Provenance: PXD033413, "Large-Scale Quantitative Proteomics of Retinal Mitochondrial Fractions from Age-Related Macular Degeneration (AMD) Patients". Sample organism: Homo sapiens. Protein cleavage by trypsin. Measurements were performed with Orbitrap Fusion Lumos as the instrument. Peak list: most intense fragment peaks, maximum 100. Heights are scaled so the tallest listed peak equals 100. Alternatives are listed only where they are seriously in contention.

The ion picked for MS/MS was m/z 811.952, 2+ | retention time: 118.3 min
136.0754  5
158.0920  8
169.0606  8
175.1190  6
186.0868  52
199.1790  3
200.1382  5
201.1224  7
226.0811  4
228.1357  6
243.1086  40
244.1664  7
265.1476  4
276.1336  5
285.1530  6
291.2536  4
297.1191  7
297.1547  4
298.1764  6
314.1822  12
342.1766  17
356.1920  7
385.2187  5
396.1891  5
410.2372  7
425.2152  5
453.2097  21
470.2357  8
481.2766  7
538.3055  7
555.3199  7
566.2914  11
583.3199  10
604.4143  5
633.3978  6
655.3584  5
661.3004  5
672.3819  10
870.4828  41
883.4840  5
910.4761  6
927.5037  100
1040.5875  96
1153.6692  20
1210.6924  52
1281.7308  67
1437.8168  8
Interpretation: NAGVAGIIGPTPWLTR
Probability correct: 99%
Modified residues: none
Formula: C74H119N21O20
Intensity explained: 84%
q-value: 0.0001
Protein's organism: Homo sapiens
Neutral mass: 1621.889 Da
Termini: one end was not made by the enzyme
Order taken from the database: N1-A2, P10-T11, P12-T15
Identified fragments:
- y(8), 927.5037
- y(9), 1040.5875
- y(12), 1281.7308
- b(2), 186.0868
- y(11), 1210.6924
- y(7), 870.4828
- b(3), 243.1086
- b(6)-17, 453.2097
- y(10), 1153.6692
- b(4), 342.1766
- a(4), 314.1822
- b(7)-17, 566.2914
- b(7), 583.3199
- y(5), 672.3819
- b(6), 470.2357
- b(2)-17, 169.0606
- a(2), 158.0920
- y(14), 1437.8168
- y(1), 175.1190
- y(8)-17, 910.4761
- int. AGV, 228.1357
- int. GVAG, 285.1530
- y(5)-17, 655.3584
- b(5)-17, 396.1891
- b(3)-17, 226.0811